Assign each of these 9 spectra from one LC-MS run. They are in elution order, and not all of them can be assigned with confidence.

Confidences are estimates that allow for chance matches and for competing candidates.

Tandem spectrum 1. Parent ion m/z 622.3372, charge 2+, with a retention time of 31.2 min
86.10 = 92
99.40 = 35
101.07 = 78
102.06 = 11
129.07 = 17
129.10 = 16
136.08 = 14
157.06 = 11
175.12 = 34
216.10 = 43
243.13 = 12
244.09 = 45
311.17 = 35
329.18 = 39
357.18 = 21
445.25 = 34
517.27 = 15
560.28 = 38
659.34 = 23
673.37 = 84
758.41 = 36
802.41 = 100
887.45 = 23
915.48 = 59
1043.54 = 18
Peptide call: unidentified

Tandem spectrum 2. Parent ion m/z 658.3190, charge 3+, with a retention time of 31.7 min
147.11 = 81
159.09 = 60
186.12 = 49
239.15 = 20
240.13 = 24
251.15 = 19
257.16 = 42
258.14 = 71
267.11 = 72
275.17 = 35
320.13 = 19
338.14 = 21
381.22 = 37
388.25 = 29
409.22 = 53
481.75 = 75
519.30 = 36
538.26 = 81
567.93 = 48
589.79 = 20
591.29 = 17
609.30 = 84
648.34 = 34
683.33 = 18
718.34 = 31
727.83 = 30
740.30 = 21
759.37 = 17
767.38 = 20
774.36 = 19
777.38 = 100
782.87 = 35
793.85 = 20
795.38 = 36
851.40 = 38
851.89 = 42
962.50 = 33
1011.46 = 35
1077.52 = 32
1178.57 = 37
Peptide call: not identified

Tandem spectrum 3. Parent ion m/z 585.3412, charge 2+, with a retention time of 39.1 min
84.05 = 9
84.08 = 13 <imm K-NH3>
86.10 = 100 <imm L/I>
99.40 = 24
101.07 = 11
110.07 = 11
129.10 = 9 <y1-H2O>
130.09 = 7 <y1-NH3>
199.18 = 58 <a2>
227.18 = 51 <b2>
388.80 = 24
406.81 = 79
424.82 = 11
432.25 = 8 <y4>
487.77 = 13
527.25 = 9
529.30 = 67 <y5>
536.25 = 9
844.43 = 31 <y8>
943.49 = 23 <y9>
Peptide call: LLVDSLPPSTK
Conf.: probable

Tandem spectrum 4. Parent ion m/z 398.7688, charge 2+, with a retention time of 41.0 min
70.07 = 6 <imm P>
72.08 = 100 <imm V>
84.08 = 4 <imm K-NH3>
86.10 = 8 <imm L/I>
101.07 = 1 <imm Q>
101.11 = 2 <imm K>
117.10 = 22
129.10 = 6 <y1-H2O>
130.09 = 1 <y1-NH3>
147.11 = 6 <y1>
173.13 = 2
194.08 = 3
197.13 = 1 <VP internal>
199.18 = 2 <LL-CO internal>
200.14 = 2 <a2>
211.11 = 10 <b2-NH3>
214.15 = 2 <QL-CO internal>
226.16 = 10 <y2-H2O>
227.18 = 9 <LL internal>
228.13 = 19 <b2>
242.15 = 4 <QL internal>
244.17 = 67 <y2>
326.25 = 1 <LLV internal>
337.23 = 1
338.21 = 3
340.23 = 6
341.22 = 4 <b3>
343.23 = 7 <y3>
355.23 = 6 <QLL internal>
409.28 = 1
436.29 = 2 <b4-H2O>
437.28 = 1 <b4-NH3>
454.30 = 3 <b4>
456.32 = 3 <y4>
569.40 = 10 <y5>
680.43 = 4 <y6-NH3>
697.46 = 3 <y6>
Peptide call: VQLLVPK
Conf.: probable

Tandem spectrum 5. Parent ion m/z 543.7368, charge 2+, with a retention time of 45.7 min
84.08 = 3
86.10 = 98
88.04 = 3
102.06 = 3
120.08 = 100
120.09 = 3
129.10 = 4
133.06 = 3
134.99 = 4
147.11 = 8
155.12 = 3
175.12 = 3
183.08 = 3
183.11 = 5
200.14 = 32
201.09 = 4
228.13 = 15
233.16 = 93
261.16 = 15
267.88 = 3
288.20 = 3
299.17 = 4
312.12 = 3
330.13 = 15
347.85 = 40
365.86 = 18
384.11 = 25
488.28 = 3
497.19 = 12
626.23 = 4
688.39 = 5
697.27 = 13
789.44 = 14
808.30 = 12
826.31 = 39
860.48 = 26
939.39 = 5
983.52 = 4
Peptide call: none found

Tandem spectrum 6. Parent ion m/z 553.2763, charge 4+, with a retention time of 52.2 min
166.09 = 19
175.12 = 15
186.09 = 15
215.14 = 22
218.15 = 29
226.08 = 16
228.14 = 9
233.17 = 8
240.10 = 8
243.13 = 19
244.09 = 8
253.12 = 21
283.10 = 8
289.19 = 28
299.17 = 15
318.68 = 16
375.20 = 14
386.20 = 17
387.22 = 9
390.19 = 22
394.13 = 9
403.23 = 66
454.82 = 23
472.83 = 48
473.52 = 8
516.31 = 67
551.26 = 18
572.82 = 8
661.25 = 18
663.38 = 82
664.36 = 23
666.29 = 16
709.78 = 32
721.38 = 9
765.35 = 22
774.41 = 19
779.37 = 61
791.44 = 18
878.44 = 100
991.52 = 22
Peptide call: unassigned

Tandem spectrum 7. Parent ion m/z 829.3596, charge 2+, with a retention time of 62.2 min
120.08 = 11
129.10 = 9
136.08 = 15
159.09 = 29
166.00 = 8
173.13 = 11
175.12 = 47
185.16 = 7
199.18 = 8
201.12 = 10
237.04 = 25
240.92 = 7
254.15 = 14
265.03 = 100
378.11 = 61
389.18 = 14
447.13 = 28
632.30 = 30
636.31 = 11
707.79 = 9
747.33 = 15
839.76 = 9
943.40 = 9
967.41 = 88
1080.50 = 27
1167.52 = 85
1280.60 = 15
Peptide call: unknown

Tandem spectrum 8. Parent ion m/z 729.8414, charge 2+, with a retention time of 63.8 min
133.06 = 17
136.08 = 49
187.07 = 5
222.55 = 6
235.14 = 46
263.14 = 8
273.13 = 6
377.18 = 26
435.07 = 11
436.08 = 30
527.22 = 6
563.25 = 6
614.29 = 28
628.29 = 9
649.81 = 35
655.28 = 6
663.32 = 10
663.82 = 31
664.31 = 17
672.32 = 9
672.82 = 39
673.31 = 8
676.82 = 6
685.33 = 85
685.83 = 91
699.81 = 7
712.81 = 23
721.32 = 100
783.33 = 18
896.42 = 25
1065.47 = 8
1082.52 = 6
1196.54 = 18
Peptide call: no reliable match

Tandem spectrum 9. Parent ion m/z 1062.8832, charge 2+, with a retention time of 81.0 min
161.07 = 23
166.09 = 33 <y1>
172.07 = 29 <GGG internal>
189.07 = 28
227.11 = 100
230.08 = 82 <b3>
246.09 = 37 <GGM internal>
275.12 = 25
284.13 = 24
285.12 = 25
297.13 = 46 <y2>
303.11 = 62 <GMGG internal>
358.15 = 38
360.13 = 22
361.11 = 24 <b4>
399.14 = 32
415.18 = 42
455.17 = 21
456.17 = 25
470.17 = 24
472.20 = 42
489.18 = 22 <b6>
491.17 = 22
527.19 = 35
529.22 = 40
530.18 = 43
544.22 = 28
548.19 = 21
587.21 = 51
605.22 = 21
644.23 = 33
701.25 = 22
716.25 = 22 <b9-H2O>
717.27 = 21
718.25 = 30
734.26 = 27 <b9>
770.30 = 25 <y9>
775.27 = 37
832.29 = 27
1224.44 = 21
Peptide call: DGGMAGMGGMGGMGGMGGGMGGGMF
Conf.: probable
Protein match: 60 kDa heat shock protein, mitochondrial (hspd1.S, Q6IP60)

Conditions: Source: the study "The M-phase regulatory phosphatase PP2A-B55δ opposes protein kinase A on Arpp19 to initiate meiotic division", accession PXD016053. Derived from Xenopus laevis. The study asks which phosphatase dephosphorylates Arpp19 at serine 109 to release Xenopus oocytes from prophase arrest in response to progesterone, and identifies PP2A-B55δ. Proteomic analysis by LC-MS/MS was used in support of this work. Enzymatic digestion was performed using trypsin. Tandem mass spectra were obtained on Q Exactive Plus.